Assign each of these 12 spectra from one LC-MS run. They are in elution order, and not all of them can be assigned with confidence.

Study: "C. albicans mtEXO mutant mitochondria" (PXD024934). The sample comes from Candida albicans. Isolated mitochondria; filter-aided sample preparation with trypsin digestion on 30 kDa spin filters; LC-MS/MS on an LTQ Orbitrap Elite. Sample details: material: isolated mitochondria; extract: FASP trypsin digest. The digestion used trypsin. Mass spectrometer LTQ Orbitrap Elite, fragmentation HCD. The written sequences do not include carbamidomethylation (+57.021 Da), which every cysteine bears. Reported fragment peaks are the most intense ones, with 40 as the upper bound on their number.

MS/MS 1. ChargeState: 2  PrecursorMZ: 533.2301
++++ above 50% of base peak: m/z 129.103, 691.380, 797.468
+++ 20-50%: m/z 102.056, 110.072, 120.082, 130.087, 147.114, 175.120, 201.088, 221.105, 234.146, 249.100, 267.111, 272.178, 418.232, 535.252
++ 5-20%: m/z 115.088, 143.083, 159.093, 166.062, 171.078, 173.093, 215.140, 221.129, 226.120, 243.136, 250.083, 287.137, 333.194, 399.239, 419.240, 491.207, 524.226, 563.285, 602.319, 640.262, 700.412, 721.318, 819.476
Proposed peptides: {"QSESDGEWK": "90%"}
Molecular formula: C44H64N12O19; Calculated monoisotopic mass: 1064.4411 Da; Precursor error: +4.3 ppm; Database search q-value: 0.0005; Taxon: Candida albicans; Observed mass: 1064.446 Da
Interpreted peaks:
  102.06 imm. E
  129.10 y_1-H2O
  130.09 y_1-NH3
  147.11 y_1
  159.09 imm. W
  333.19 y_2
  524.23 parent-H2O++
  721.32 y_6

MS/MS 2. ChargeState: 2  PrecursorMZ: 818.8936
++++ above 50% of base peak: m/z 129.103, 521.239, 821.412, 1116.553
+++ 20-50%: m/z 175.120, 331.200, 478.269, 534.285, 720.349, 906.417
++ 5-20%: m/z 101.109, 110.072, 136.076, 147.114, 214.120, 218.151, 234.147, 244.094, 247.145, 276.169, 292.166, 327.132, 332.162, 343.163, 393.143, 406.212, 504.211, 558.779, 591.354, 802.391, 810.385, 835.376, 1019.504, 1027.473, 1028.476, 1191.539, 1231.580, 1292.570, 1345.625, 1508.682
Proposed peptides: {"KYNDPLADADACKR": "99%"}
Molecular formula: C68H109N21O24S; Calculated monoisotopic mass: 1635.7675 Da; Precursor error: +3.1 ppm; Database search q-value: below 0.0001; Taxon: Candida albicans; Observed mass: 1635.773 Da
Interpreted peaks:
  101.11 a_1
  136.08 imm. Y
  175.12 y_1
  292.17 b_2
  327.13 int(NDP)
  393.14 int(YND)
  406.21 b_3
  504.21 b_4-NH3
  521.24 b_4
  534.29 y_4
  558.78 y_10++
  720.35 y_6
  810.39 parent-NH3++
  835.38 y_7
  906.42 y_8
  1019.50 y_9
  1116.55 y_10
  1231.58 y_11
  1345.63 y_12
  1508.68 y_13

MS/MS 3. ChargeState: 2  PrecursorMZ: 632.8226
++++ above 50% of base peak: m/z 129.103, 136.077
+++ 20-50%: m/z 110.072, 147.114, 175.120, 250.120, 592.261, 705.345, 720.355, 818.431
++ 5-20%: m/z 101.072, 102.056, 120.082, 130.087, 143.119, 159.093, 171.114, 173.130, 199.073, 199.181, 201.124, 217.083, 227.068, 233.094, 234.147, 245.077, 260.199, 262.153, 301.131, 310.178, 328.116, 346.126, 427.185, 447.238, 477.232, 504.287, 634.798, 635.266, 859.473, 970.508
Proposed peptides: {"NYQGELIHYK": "90%"}
Molecular formula: C58H85N15O17; Calculated monoisotopic mass: 1263.6248 Da; Precursor error: +4.6 ppm; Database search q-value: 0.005; Taxon: Candida albicans; Observed mass: 1263.631 Da
Interpreted peaks:
  101.07 imm. Q
  102.06 imm. E
  110.07 imm. H
  129.10 y_1-H2O
  130.09 y_1-NH3
  136.08 imm. Y
  147.11 y_1
  250.12 a_2
  310.18 y_2
  447.24 y_3
  859.47 y_7
  970.51 y_8-NH3

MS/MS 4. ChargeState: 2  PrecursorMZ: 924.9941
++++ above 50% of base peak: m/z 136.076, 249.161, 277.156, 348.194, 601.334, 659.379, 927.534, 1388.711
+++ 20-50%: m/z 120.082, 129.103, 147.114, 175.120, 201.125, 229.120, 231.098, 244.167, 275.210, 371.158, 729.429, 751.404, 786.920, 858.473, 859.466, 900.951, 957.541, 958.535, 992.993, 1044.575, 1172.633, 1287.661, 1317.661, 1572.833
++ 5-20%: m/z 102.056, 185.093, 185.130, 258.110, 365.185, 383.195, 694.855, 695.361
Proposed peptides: {"YIALTDQSVEKPESLR": "99%"}
Molecular formula: C81H133N21O28; Calculated monoisotopic mass: 1847.9629 Da; Precursor error: +5.8 ppm; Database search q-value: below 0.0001; Taxon: Candida albicans; Observed mass: 1847.974 Da
Interpreted peaks:
  102.06 imm. E
  136.08 imm. Y
  175.12 y_1
  185.13 int(IA)
  201.13 int(SL)
  229.12 int(VE)
  249.16 a_2
  277.16 b_2
  348.19 b_3
  601.33 y_5
  694.86 y_12++
  695.36 y_12++ isotope
  729.43 y_6
  751.40 y_13++
  786.92 y_14++
  858.47 y_7
  957.54 y_8
  1044.58 y_9
  1172.63 y_10
  1287.66 y_11
  1388.71 y_12
  1572.83 y_14

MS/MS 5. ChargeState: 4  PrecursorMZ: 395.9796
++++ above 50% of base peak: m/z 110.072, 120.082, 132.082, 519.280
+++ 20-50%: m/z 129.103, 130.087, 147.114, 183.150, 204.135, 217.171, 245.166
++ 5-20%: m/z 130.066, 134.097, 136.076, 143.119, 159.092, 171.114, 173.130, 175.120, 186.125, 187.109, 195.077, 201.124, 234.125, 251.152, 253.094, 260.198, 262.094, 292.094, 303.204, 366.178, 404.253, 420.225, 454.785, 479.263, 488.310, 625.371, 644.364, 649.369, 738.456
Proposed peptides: {"NPNHPIGILHDLIK": "90%"}
Molecular formula: C72H117N21O19; Calculated monoisotopic mass: 1579.8835 Da; Precursor error: +3.7 ppm; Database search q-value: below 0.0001; Taxon: Candida albicans; Observed mass: 1579.889 Da
Interpreted peaks:
  110.07 imm. H
  129.10 y_1-H2O
  130.09 y_1-NH3
  147.11 y_1
  195.08 b_2-NH3
  260.20 y_2
  366.18 int(LHD)
  454.79 y_8++
  479.26 int(ILHD)
  488.31 y_4
  625.37 y_5
  738.46 y_6

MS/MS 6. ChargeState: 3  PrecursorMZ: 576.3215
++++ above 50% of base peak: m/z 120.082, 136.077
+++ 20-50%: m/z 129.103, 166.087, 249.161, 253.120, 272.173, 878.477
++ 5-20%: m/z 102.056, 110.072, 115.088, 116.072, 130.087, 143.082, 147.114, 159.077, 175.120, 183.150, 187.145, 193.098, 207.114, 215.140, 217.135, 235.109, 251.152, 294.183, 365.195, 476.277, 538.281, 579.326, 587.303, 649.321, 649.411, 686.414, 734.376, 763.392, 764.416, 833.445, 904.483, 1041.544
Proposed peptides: {"LHNITVSFEPLTVEK": "90%"}
Molecular formula: C79H127N19O24; Calculated monoisotopic mass: 1725.9301 Da; Precursor error: +7.2 ppm; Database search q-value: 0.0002; Taxon: Candida albicans; Observed mass: 1725.943 Da
Interpreted peaks:
  102.06 imm. E
  110.07 imm. H
  120.08 imm. F
  129.10 y_1-H2O
  130.09 y_1-NH3
  147.11 y_1
  251.15 b_2
  365.20 b_3
  476.28 y_4
  579.33 b_5
  686.41 y_6
  1041.54 b_9

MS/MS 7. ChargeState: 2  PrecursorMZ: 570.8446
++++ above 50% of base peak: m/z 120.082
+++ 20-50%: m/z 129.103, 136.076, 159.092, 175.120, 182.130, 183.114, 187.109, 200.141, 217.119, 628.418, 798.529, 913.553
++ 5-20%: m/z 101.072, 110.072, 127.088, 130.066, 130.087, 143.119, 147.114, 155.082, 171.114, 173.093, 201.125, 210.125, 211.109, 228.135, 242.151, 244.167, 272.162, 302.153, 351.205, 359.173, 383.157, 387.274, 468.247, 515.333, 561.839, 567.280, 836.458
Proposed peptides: {"QVDGILQIVR": "99%"}
Molecular formula: C50H89N15O15; Calculated monoisotopic mass: 1139.6663 Da; Precursor error: +7.3 ppm; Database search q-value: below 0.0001; Taxon: Candida albicans; Observed mass: 1139.675 Da
Interpreted peaks:
  101.07 a_1
  175.12 y_1
  200.14 a_2
  210.13 b_2-H2O
  211.11 b_2-NH3
  228.14 b_2
  383.16 b_4-NH3
  387.27 y_3
  515.33 y_4
  561.84 parent-H2O++
  628.42 y_5
  798.53 y_7
  913.55 y_8

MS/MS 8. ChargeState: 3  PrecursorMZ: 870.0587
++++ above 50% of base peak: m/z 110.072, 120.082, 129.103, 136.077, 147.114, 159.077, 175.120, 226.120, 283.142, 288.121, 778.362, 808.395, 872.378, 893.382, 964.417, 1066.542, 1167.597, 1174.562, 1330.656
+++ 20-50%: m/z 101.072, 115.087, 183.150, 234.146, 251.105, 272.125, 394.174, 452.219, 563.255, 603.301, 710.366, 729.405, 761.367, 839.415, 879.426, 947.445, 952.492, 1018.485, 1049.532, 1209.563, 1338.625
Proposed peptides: {"GVDYQPGGSSELEDPLADTNVCER": "90%"}
Molecular formula: C107H166N30O44S; Calculated monoisotopic mass: 2607.1395 Da; Precursor error: +5.7 ppm; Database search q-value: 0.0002; Taxon: Candida albicans; Observed mass: 2607.154 Da
Interpreted peaks:
  101.07 imm. Q
  129.10 a_2
  136.08 imm. Y
  175.12 y_1
  272.13 b_3
  283.14 int(QPG)
  288.12 int(ADT)
  563.26 b_5
  778.36 y_6
  893.38 y_7
  964.42 y_8
  1174.56 y_10

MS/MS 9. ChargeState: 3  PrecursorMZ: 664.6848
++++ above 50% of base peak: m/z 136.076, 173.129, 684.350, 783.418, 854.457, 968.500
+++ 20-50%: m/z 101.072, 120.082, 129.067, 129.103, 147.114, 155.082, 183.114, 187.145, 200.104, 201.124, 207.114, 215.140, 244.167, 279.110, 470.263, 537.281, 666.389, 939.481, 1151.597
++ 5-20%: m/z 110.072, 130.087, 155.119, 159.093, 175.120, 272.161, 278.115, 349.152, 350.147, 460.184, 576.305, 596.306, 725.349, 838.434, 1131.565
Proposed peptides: {"TVAPLQESNITLESSFQK": "90%"}
Molecular formula: C87H142N22O31; Calculated monoisotopic mass: 1991.0211 Da; Precursor error: +5.7 ppm; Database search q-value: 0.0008; Taxon: Candida albicans; Observed mass: 1991.033 Da
Interpreted peaks:
  101.07 imm. Q
  120.08 imm. F
  129.10 y_1-H2O
  130.09 y_1-NH3
  147.11 y_1
  173.13 a_2
  183.11 b_2-H2O
  201.12 b_2
  244.17 a_3
  272.16 b_3
  596.31 y_5
  725.35 y_6
  838.43 y_7
  939.48 y_8

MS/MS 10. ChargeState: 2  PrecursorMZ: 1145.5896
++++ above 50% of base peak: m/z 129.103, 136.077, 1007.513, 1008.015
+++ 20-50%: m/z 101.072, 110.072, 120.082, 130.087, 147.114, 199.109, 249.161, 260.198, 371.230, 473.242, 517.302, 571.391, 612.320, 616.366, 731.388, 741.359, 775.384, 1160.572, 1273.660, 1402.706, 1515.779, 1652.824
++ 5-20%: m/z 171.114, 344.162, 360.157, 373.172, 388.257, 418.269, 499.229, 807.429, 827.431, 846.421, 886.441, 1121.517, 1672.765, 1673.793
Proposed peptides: {"LYPTYHLELSQVDDVEQLK": "99%"}
Molecular formula: C104H160N24O34; Calculated monoisotopic mass: 2289.1529 Da; Precursor error: +5.1 ppm; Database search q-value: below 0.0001; Taxon: Candida albicans; Observed mass: 2289.165 Da
Interpreted peaks:
  101.07 imm. Q
  110.07 imm. H
  129.10 y_1-H2O
  130.09 y_1-NH3
  136.08 imm. Y
  147.11 y_1
  171.11 int(PT-CO)
  199.11 int(PT)
  249.16 a_2
  260.20 y_2
  371.23 y_3-NH3
  388.26 y_3
  499.23 int(PTYH)
  517.30 y_4
  616.37 y_5
  731.39 y_6
  741.36 int(PTYHLE)
  775.38 b_6
  846.42 y_7
  1007.51 y_17++
  1008.02 y_17++ isotope
  1160.57 y_10
  1273.66 y_11
  1402.71 y_12
  1515.78 y_13
  1652.82 y_14

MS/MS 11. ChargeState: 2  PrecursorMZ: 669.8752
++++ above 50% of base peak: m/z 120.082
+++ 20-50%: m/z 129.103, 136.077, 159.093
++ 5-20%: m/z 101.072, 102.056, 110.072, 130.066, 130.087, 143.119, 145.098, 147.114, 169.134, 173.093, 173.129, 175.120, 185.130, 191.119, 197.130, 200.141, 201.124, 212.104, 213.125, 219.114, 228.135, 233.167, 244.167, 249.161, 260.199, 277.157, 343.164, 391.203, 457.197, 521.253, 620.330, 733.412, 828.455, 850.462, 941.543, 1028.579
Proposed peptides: {"VPNSLYEYLLK": "99%"}
Molecular formula: C64H99N13O18; Calculated monoisotopic mass: 1337.7231 Da; Precursor error: +9.5 ppm; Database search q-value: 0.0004; Taxon: Candida albicans; Observed mass: 1337.736 Da
Interpreted peaks:
  102.06 imm. E
  129.10 y_1-H2O
  130.09 y_1-NH3
  136.08 imm. Y
  147.11 y_1
  169.13 a_2
  197.13 b_2
  260.20 y_2
  828.46 y_6
  941.54 y_7
  1028.58 y_8

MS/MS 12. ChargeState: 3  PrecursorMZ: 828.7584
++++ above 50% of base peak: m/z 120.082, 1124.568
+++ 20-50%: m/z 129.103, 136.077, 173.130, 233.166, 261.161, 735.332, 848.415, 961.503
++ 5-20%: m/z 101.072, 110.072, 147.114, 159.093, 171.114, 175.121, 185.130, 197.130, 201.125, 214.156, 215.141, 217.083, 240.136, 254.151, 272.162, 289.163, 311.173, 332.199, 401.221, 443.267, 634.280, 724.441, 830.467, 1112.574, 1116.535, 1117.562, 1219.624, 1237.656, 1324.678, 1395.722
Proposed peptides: {"SIDTQIEINQLIDTLNNHTSSK": "60%"}
Observed mass: 2483.253 Da
Interpreted peaks:
  101.07 imm. Q
  110.07 imm. H
  129.10 y_1-H2O
  147.11 y_1
  173.13 a_2
  201.13 b_2
  961.50 y_17-H2O++
  1116.54 y_10
  1117.56 b_20-NH3++
  1124.57 b_10-H2O
  1237.66 b_11-H2O
  1324.68 y_12-H2O
Probable co-eluting peptide: FLASLYILTSEEGGR (2+), giving y_1 175.12, b_2 261.16, y_3 289.16, b_3 332.20, y_6 634.28, y_7 735.33, y_8 848.42